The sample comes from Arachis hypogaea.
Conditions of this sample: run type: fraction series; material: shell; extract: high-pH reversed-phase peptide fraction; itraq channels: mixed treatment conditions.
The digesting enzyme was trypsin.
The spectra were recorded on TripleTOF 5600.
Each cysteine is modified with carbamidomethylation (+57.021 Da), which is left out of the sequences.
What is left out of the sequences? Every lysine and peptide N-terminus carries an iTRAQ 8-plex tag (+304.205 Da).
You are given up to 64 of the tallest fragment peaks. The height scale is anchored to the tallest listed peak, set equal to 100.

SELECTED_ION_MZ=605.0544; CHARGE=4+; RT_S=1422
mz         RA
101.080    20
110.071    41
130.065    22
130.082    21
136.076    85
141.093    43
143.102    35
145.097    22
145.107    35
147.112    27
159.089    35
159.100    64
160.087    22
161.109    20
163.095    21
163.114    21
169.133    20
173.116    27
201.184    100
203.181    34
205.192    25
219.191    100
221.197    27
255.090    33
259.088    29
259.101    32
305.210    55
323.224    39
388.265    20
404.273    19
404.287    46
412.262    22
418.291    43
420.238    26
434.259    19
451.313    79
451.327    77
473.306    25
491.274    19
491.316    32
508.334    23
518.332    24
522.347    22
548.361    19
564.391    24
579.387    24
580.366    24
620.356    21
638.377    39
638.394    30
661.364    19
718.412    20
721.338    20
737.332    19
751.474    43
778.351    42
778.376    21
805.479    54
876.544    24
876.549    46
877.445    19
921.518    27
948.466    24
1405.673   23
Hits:
1) EGDNGVAYAWNMPEQK | 90%
Formula: C92[13C]14H161N27[15N]2O33S
Bond coverage: 5 of 15
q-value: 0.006
Source protein: Phospholipase A-2-activating protein (Ahy_B03g068150, A0A445A8S8)
Stretches of unproven order: D3-M12, P13-E14
Peaks accounted for: 451.313 y_1, 579.387 y_2, 805.479 y_4, 434.259 b_1, 491.274 b_2, 136.076 immonium Y, 159.089 immonium W